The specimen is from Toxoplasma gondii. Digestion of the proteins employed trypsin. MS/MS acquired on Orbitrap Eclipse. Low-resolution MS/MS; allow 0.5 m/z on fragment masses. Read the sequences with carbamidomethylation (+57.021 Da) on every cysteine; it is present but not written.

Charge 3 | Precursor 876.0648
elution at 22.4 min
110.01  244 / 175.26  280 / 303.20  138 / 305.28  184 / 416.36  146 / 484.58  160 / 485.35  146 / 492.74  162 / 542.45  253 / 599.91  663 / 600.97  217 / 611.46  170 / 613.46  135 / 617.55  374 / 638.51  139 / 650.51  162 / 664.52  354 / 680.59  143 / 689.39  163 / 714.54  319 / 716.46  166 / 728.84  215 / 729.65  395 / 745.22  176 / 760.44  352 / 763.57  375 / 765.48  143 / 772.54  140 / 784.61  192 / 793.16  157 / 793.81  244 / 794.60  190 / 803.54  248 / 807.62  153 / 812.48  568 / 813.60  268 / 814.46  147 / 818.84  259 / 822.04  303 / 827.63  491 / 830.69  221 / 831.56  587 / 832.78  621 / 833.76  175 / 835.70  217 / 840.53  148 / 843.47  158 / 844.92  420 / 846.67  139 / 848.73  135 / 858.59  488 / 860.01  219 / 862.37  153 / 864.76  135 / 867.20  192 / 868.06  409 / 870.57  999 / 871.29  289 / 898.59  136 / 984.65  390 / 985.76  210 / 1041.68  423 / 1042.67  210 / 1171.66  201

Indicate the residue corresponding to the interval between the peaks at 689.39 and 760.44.
A difference of 71.05 is observed; it matches alanine (A), residue mass 71.04.

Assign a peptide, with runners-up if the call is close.
RGEGAFAAAHDDEEEGPGNVGGAEKR
Match probability: 0.99

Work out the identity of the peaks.
599.91 is b12++ or b18+++; 831.56 is b9; 1041.68 is y11; 984.65 is y10; 617.55 is y6; 664.52 is b13++; 760.44 is b8; 822.04 is b16++; 175.26 is y1; 542.45 is y5-H2O or b11++; 803.54 is a9; 830.69 is y8; 728.84 is b14++; 1042.67 is y11 13C; 985.76 is y10 13C; 784.61 is b15-H2O++; 716.46 is y7; 689.39 is b7; 650.51 is y13++; 772.54 is y15++; 303.20 is y2; 898.59 is y17++

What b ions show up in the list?
b7, b8, b9, b13, b14 and b16.

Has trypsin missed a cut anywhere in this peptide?
Count: 2. Location: after R1 and K25.

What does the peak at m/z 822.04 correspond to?
It is b16++ at m/z 822.04: the first 16 residues (RGEGAFAAAHDDEEEG), charge 2+.

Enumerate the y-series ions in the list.
y1, y2, y6, y7, y8, y10, y11, y13, y15 and y17.